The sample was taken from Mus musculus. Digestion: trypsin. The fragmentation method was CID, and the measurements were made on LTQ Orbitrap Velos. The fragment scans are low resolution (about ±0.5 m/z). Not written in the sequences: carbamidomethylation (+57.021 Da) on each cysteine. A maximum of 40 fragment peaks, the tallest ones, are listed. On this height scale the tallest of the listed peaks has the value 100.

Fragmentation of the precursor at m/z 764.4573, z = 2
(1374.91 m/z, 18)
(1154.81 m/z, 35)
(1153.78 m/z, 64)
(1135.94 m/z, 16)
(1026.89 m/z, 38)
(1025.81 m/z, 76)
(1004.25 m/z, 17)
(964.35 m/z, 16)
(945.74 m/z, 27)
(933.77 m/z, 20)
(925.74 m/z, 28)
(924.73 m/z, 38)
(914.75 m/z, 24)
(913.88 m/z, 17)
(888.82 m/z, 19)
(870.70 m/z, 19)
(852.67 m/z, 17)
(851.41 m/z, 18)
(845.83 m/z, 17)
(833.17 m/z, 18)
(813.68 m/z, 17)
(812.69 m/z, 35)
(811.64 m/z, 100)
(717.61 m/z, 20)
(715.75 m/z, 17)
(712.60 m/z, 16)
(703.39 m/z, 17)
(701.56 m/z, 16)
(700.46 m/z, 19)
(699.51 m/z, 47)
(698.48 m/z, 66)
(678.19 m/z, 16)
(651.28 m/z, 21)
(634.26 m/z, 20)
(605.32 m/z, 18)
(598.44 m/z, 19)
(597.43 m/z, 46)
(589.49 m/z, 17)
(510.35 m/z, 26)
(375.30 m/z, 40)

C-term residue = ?
Lysine [K].

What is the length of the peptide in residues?
Peptide length = 13 residues.

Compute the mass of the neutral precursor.
1526.900 Da; that is (m/z − 1.00728) times 2.

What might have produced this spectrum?
1) NFIQTILTSLIEK(+8.01): almost certain, 99%

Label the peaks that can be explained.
{"y7": 811.64, "y9": 1025.81, "y6": 698.48, "y10": 1153.78, "y5": 597.43, "b3": 375.30, "y9 isotope": 1026.89, "y8": 924.73, "y7 isotope": 812.69, "y10 isotope": 1154.81, "y8 isotope": 925.74, "y4": 510.35, "b6": 717.61, "y11++": 634.26, "y5 isotope": 598.44}